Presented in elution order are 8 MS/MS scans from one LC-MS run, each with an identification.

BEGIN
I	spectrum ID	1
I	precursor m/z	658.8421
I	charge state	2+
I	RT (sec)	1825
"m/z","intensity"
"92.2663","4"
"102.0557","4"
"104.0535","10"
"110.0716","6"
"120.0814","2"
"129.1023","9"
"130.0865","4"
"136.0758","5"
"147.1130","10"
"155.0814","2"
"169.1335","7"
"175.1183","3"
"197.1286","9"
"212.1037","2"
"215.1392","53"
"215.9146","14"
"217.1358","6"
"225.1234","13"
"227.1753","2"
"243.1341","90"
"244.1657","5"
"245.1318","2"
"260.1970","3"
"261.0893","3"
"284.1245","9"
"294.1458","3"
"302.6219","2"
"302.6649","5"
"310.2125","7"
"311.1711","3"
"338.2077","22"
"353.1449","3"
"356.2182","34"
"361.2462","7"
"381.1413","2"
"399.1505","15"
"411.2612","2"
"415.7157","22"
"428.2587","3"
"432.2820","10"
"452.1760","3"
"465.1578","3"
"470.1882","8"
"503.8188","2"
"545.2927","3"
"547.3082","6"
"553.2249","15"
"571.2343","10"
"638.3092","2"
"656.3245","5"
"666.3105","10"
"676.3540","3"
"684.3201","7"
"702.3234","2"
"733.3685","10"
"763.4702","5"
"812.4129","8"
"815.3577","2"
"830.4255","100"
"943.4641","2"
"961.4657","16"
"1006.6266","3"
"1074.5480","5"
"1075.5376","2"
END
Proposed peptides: {"ELLMPGEDATIK": 0.99}
Modifications: none; Organism: Echinococcus multilocularis; Neutral mass: 1315.670 Da; Order taken from the database: E1-L2
Explained peaks: a(1) 102.0557 | immonium M 104.0535 | y(1)-H2O 129.1023 | y(1)-NH3 130.0865 | y(1) 147.1130 | internal-PG 155.0814 | a(2) 215.1392 | internal-LM-CO 217.1358 | b(2)-H2O 225.1234 | internal-LL 227.1753 | b(2) 243.1341 | internal-LM 245.1318 | y(2) 260.1970 | internal-PGE 284.1245 | b(3)-H2O 338.2077 | b(3) 356.2182 | y(3) 361.2462 | internal-PGED 399.1505 | y(8)++ 415.7157 | y(4) 432.2820 | internal-PGEDA 470.1882 | y(5) 547.3082 | internal-PGEDAT 571.2343 | y(6) 676.3540 | y(7) 733.3685 | y(8)-H2O 812.4129 | y(8) 830.4255 | y(9)-H2O 943.4641 | y(9) 961.4657 | y(10) 1074.5480

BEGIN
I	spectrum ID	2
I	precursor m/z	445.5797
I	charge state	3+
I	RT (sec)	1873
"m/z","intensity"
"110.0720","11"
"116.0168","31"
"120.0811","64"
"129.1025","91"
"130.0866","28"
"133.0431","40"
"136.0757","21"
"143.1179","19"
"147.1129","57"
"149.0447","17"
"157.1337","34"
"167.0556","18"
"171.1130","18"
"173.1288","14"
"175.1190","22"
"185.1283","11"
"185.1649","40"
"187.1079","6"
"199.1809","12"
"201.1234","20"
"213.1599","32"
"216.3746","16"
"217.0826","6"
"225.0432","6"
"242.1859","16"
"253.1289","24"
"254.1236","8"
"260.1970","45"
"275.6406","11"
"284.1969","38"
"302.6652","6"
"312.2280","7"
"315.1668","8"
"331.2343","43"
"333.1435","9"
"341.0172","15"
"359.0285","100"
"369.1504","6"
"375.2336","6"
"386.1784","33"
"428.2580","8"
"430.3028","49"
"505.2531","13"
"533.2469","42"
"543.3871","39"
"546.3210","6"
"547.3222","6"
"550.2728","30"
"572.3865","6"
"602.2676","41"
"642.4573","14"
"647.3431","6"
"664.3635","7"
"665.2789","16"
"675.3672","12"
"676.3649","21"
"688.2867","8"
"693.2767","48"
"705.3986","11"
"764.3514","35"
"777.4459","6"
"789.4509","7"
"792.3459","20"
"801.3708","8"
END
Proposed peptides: {"NRDFC(cam)VIVALK": 0.99}
Modifications: carbamidomethylation on C5; Organism: Echinococcus multilocularis; Neutral mass: 1333.717 Da; Order taken from the database: N1-D3
Explained peaks: immonium F 120.0811 | y(1)-H2O 129.1025 | y(1)-NH3 130.0866 | immonium C(cam) 133.0431 | y(1) 147.1129 | y(2)-H2O 242.1859 | b(2)-NH3 254.1236 | y(2) 260.1970 | internal-IVA 284.1969 | internal-VIV 312.2280 | y(3) 331.2343 | b(3)-NH3 369.1504 | b(3) 386.1784 | y(4) 430.3028 | a(4) 505.2531 | b(4) 533.2469 | y(5) 543.3871 | y(6) 642.4573 | a(5) 665.2789 | b(5) 693.2767 | a(6) 764.3514 | b(6) 792.3459

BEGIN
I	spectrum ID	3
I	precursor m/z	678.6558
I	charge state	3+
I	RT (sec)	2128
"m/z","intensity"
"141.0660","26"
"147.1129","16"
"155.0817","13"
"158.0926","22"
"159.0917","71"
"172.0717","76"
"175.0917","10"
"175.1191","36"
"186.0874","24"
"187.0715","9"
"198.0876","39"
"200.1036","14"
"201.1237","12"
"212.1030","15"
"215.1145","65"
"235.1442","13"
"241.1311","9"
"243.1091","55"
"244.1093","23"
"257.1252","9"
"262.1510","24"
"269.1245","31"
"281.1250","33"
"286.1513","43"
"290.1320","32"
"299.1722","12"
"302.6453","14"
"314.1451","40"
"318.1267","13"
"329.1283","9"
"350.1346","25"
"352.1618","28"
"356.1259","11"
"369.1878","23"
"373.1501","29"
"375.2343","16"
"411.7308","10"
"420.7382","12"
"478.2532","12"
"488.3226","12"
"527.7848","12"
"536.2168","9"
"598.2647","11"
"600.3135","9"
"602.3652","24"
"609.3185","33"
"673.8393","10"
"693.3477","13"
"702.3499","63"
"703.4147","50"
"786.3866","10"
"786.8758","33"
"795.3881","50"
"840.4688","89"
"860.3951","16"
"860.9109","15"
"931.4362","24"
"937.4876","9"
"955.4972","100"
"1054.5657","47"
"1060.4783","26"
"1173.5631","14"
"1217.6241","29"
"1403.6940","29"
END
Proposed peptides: {"GGGAAMWGEYVDHTNLISR": 0.99}
Modifications: none; Organism: Echinococcus multilocularis; Neutral mass: 2032.946 Da; Order taken from the database: none
Explained peaks: y(1)-NH3 158.0926 | immonium W 159.0917 | b(3) 172.0717 | y(1) 175.1191 | internal-GGA 186.0874 | internal-GE 187.0715 | internal-GAA 200.1036 | internal-IS 201.1237 | a(4) 215.1145 | b(4) 243.1091 | internal-WG 244.1093 | internal-GGAA 257.1252 | y(2) 262.1510 | a(5) 286.1513 | internal-MW-CO 290.1320 | b(5) 314.1451 | internal-MW 318.1267 | internal-GEY 350.1346 | internal-VDH 352.1618 | internal-WGE 373.1501 | y(3) 375.2343 | y(7)-H2O++ 411.7308 | y(7)++ 420.7382 | y(8)++ 478.2532 | y(4) 488.3226 | y(9)++ 527.7848 | internal-WGEY 536.2168 | y(10)-H2O++ 600.3135 | y(5) 602.3652 | y(10)++ 609.3185 | y(11)++ 673.8393 | y(12)-H2O++ 693.3477 | y(12)++ 702.3499 | y(6) 703.4147 | y(13)-H2O++ 786.3866 | y(13)-NH3++ 786.8758 | y(13)++ 795.3881 | y(7) 840.4688 | y(14)++ 860.9109 | y(8)-H2O 937.4876 | y(8) 955.4972 | y(9) 1054.5657 | y(10) 1217.6241 | y(12) 1403.6940

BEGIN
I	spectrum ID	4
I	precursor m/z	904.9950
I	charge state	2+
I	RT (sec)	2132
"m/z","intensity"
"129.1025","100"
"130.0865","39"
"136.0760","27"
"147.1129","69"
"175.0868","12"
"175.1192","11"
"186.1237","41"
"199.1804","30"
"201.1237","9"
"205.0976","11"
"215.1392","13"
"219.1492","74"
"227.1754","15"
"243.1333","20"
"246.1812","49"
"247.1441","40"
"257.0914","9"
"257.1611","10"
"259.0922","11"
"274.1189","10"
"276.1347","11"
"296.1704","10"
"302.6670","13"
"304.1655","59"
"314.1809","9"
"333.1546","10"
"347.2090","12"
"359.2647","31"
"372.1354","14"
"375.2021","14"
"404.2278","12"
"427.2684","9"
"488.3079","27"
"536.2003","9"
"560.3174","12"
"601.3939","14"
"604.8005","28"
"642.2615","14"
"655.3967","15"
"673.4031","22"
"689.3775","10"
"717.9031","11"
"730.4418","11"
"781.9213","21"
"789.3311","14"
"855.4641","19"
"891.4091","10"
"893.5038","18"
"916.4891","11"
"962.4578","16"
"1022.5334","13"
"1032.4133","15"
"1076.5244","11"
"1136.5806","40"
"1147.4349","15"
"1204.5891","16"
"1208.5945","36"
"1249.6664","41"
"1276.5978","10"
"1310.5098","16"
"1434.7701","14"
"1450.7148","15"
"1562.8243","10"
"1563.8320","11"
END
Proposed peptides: {"VFGAGKLNEYEIELVK": 0.99}
Modifications: none; Organism: Echinococcus multilocularis; Neutral mass: 1807.975 Da; Order taken from the database: none
Explained peaks: y(1)-H2O 129.1025 | y(1)-NH3 130.0865 | immonium Y 136.0760 | y(1) 147.1129 | internal-GK 186.1237 | internal-FG 205.0976 | internal-EI-CO 215.1392 | a(2) 219.1492 | internal-EI 243.1333 | y(2) 246.1812 | b(2) 247.1441 | internal-AGK 257.1611 | internal-FGA 276.1347 | b(3) 304.1655 | internal-GAGK 314.1809 | internal-FGAG 333.1546 | a(4) 347.2090 | y(3) 359.2647 | b(4) 375.2021 | y(4) 488.3079 | internal-NEYE 536.2003 | b(6) 560.3174 | y(5) 601.3939 | b(11)++ 604.8005 | b(7)-H2O 655.3967 | b(7) 673.4031 | y(11)++ 689.3775 | y(12)++ 717.9031 | y(6) 730.4418 | y(14)++ 781.9213 | y(15)++ 855.4641 | y(7) 893.5038 | b(9) 916.4891 | y(8) 1022.5334 | y(9) 1136.5806 | b(11) 1208.5945 | y(10) 1249.6664 | y(12) 1434.7701 | b(13) 1450.7148 | y(14) 1562.8243 | y(14) 13C 1563.8320

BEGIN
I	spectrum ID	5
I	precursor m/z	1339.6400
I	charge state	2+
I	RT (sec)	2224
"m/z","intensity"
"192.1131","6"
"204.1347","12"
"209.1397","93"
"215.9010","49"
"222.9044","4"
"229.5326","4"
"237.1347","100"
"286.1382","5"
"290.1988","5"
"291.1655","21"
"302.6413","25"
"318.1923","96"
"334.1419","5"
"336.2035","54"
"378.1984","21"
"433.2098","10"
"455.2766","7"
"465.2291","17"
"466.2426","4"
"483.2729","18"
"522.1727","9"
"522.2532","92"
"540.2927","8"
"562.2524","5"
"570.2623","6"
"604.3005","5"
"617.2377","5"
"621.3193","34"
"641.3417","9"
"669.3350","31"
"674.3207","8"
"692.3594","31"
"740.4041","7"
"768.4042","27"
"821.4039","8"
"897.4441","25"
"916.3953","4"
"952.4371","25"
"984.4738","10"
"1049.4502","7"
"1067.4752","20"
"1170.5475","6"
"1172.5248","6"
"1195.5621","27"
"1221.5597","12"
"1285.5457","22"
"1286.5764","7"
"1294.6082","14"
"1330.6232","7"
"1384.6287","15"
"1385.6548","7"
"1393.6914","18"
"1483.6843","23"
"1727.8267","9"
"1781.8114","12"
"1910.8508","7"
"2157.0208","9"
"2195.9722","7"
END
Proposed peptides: {"HVVFGEVESGEDVVKDMEAVGSSSGK": 0.99}
Modifications: none; Organism: Echinococcus multilocularis; Neutral mass: 2677.265 Da; Order taken from the database: H1-V2, G10-E11, G25-K26
Explained peaks: y(2) 204.1347 | a(2) 209.1397 | b(2) 237.1347 | internal-GEV 286.1382 | y(3) 291.1655 | b(3)-H2O 318.1923 | internal-FGE 334.1419 | b(3) 336.2035 | y(4) 378.1984 | internal-VFGE 433.2098 | a(4) 455.2766 | y(5) 465.2291 | b(4) 483.2729 | y(6) 522.2532 | b(5) 540.2927 | y(7)-NH3 604.3005 | y(7) 621.3193 | a(6) 641.3417 | b(6) 669.3350 | y(8) 692.3594 | a(7) 740.4041 | b(7) 768.4042 | y(9) 821.4039 | b(8) 897.4441 | y(10) 952.4371 | b(9) 984.4738 | y(11)-H2O 1049.4502 | y(11) 1067.4752 | b(11) 1170.5475 | y(12) 1195.5621 | y(24)++ 1221.5597 | b(12) 1285.5457 | y(13) 1294.6082 | p-H2O++ 1330.6232 | b(13) 1384.6287 | y(14) 1393.6914 | b(14) 1483.6843 | y(18) 1781.8114 | y(19) 1910.8508 | b(20) 2157.0208 | y(22) 2195.9722

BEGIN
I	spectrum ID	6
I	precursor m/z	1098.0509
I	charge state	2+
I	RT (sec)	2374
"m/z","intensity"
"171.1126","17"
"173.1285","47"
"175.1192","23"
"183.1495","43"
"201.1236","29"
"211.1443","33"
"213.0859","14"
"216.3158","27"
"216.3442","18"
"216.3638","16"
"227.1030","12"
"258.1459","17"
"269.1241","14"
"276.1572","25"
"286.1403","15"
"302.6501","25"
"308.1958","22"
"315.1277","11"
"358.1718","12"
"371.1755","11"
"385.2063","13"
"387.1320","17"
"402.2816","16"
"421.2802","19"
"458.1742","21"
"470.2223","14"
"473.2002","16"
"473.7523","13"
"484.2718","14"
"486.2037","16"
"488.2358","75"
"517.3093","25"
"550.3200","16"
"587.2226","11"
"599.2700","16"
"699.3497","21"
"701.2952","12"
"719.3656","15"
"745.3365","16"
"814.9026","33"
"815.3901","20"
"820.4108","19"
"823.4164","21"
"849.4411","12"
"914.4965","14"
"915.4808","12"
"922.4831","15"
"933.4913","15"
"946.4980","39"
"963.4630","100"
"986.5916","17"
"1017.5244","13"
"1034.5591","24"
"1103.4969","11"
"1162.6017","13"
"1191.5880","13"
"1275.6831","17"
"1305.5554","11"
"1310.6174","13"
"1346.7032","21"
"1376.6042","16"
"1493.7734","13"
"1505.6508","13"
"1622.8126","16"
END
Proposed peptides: {"LGVPPLLEASDVC(cam)VEQPDEK": 0.90}
Modifications: carbamidomethylation on C13; Organism: Echinococcus multilocularis; Neutral mass: 2194.087 Da; Order taken from the database: L1-G2, P4-L7, S10-D11, V12-V14, E15-Q16, P17-D18, E19-K20
Explained peaks: b(2) 171.1126 | y(2)-H2O 258.1459 | y(2) 276.1572 | internal-PPL 308.1958 | internal-PPLL 421.2802 | y(4)-H2O 470.2223 | y(4) 488.2358 | internal-PPLLE 550.3200 | y(5)-NH3 599.2700 | y(6) 745.3365 | y(17)++ 963.4630 | y(9) 1103.4969 | y(11) 1305.5554 | y(12) 1376.6042 | y(13) 1505.6508

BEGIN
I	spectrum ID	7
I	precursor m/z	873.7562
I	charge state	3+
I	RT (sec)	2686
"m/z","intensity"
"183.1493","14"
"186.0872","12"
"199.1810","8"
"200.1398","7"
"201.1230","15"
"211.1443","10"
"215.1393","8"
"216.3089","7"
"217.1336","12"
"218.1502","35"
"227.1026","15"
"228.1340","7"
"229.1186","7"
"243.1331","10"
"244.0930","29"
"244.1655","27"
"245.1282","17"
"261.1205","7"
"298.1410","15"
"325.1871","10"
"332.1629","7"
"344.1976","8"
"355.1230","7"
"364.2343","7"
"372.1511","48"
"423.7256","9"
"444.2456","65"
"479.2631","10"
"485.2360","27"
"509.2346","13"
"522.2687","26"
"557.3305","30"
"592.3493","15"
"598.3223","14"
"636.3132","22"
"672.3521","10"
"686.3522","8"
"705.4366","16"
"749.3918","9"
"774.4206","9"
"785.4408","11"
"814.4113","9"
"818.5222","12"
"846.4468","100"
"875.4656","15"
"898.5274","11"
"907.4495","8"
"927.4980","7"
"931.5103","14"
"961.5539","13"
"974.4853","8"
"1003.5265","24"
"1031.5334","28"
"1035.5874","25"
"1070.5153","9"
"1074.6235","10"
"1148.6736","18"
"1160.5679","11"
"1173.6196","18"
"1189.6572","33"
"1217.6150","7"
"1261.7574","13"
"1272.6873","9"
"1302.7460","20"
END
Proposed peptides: {"DGGPSILAEDYLDIEGQPINPYSR": 0.90}
Modifications: none; Organism: Echinococcus multilocularis; Neutral mass: 2618.247 Da; Order taken from the database: D1-I14, G16-Q17, P21-R24
Explained peaks: y(2)-NH3 245.1282 | internal-PIN 325.1871 | y(7)++ 423.7256 | b(6)-H2O 509.2346 | y(4) 522.2687 | y(5) 636.3132 | y(6) 749.3918 | y(7) 846.4468 | y(9) 1031.5334 | y(10) 1160.5679
Likely co-fragmented peptide: DQQIILHLLDIPEAK, charge 2, m/z 873.49; its peaks: y(2) 218.1502 | b(2) 244.0930 | b(3) 372.1511 | y(4) 444.2456 | b(4) 485.2360 | y(5) 557.3305 | b(5) 598.3223 | y(6) 672.3521 | y(7) 785.4408 | y(8) 898.5274 | y(9) 1035.5874 | b(9) 1074.6235 | y(10) 1148.6736 | b(10) 1189.6572 | y(11) 1261.7574 | b(11) 1302.7460

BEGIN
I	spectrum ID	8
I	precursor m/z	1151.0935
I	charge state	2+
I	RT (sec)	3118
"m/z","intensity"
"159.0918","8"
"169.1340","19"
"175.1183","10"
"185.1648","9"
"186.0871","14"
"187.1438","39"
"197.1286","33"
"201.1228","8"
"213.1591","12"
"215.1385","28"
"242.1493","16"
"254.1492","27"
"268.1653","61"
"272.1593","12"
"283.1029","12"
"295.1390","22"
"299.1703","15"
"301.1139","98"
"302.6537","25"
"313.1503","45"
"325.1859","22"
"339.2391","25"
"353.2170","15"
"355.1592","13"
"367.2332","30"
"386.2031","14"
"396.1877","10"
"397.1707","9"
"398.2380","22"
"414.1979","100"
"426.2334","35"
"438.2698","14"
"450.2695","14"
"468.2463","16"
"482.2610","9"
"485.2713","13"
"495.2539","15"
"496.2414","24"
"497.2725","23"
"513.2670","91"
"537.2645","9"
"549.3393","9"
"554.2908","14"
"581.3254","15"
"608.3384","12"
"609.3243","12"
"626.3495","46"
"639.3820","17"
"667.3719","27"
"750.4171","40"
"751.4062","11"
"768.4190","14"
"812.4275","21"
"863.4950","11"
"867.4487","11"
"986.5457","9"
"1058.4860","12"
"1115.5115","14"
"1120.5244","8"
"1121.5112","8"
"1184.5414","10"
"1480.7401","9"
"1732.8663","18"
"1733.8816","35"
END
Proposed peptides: {"DGQLVIWDMGSLPSQIAGLTIS": 0.90}
Modifications: none; Organism: Echinococcus multilocularis; Neutral mass: 2300.172 Da; Order taken from the database: D1-Q3, D8-M9, S11-L12, P13-S22
Explained peaks: immonium W 159.0918 | y(2)-H2O 201.1228 | internal-IAG 242.1493 | internal-GLT-H2O 254.1492 | internal-GLT 272.1593 | b(3)-H2O 283.1029 | internal-PSQ-H2O 295.1390 | internal-GQL 299.1703 | b(3) 301.1139 | internal-PSQ 313.1503 | a(4) 386.2031 | b(4)-H2O 396.1877 | b(4)-NH3 397.1707 | internal-GQLV 398.2380 | b(4) 414.1979 | internal-LPSQ 426.2334 | a(5) 485.2713 | b(5)-H2O 495.2539 | b(5)-NH3 496.2414 | internal-PSQIA 497.2725 | b(5) 513.2670 | internal-PSQIAG 554.2908 | b(6)-H2O 608.3384 | b(6)-NH3 609.3243 | b(6) 626.3495 | b(7) 812.4275 | y(10) 986.5457 | b(9) 1058.4860 | b(10) 1115.5115 | b(11)-H2O 1184.5414

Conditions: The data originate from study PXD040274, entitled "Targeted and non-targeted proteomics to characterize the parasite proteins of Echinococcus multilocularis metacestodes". Taxonomy: Echinococcus multilocularis. Conditions of this sample: material: metacestode vesicle tissue; method: nanoLC C18, Q Exactive, data-dependent label-free. Protein cleavage by trypsin. Ions fragmented via HCD.